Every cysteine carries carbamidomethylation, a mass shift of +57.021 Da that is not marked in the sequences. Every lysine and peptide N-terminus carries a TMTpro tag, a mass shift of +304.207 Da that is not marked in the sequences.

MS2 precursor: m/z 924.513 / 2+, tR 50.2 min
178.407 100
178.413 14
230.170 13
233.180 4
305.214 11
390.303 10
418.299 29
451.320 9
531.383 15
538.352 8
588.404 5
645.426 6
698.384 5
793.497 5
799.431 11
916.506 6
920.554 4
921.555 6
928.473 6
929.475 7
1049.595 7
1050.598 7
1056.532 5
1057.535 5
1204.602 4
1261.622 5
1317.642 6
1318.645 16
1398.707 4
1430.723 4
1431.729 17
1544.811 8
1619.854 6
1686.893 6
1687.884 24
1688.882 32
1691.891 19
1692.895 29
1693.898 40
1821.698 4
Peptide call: LLGGFQETCSK
Estimated confidence: confident, 99%
Monoisotopic mass: 1847.0108 Da | Share of listed intensity explained: 31% | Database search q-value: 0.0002 | Protein: Guanine nucleotide-binding protein-like 3 (GNL3, Q9BVP2) | Location: 243-253 | Residues whose order the peaks leave open: none
Assignments: {"y1 +K": 451.320, "y2 +S": 538.352, "y3 +C": 698.384, "y4 +T": 799.431, "y5 +E": 928.473, "y6 +Q": 1056.532, "y9 +GGF": 1317.642, "y10 +L": 1430.723, "b1 +L": 418.299, "b2 +L": 531.383, "b3 +G": 588.404, "b4 +G": 645.426, "b6 +FQ": 920.554, "b7 +E": 1049.595, "a1": 390.303, "intact tag": 305.214, "y5 M+1": 929.475, "b7 M+1": 1050.598, "y6 M+1": 1057.535}

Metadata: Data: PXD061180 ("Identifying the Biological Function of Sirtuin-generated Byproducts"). The analysed material came from Homo sapiens. Sample conditions: strain: HCT116; material: cell lysate; extract: soluble fraction after 48-58 °C heat gradient; multiplexed treatments: water control, O-acetyl-ADP-ribose, ADP-ribose, nicotinamide, NAD, AMP (1 mM each). Protease used: trypsin. The instrument was Orbitrap Fusion Lumos, and the fragmentation method was HCD.